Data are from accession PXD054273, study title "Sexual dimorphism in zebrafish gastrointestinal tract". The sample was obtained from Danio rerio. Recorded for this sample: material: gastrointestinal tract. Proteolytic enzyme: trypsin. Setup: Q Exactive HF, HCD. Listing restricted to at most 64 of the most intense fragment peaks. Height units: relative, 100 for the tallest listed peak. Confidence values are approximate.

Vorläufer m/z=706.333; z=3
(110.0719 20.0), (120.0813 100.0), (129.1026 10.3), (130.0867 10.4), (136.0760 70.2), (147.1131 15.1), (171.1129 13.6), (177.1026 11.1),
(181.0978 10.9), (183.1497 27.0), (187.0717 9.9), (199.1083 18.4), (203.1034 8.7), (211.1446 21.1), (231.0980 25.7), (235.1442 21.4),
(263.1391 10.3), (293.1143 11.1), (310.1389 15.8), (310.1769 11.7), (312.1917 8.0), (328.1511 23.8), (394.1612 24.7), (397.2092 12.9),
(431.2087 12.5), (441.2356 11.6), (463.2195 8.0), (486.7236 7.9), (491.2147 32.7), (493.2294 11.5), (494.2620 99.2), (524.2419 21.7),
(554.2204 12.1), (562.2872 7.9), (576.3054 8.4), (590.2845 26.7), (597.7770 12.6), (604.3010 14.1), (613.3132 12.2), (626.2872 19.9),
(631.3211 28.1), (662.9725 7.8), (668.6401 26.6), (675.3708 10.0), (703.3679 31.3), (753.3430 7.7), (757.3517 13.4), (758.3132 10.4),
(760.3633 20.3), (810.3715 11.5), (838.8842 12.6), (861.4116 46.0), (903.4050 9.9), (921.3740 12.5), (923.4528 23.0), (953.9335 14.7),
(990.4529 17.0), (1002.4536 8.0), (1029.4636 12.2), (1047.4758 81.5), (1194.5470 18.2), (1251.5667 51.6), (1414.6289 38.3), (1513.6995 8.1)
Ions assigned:
y1+ 147.1131
y2+ 310.1769
y3+ 397.2092
y3++ 199.1083
y4+ 494.2620
y5+ 631.3211
y6+ 760.3633
y7+ 861.4116
y7++ 431.2087
y8+ 990.4529
y9+ 1047.4758
y9++ 524.2419
y10+ 1194.5470
y10++ 597.7770
y11+ 1251.5667
y11++ 626.2872
y12+ 1414.6289
y13+ 1513.6995
y13++ 757.3517
y14++ 838.8842
y15++ 903.4050
y16++ 953.9335
y17++ 1002.4536
y17+++ 668.6401
b2+ 211.1446
b3+ 312.1917
b4+ 441.2356
b5+ 604.3010
b6+ 703.3679
b8+ 923.4528
y1-H2O+ 129.1026
y1-NH3+ 130.0867
y5-H2O+ 613.3132
y8-H2O++ 486.7236
y9-H2O+ 1029.4636
a2+ 183.1497
a5+ 576.3054
a6+ 675.3708
int GE 187.0717
int TE-CO 203.1034
int TE 231.0980
int YV-CO 235.1442
int YV 263.1391
int EY 293.1143
int PTE-H2O 310.1389
int PTE 328.1511
int TEY 394.1612
int PTEY 491.2147
int TEYV 493.2294
int PTEYV 590.2845
int PTEYVY 753.3430
imm. H 110.0719
imm. F 120.0813
imm. Y 136.0760
Rank 1: LPTEYVYGFGETEHPSYK
Reliability: 0.99
Formula: C99H137N21O31
Theoretical neutral mass: 2115.9789 Da
Cleavages seen: 17 of 17
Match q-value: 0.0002
From protein: Sucrase-isomaltase, intestinal (si, A0AC58HWA7)
Position in protein: 1084-1101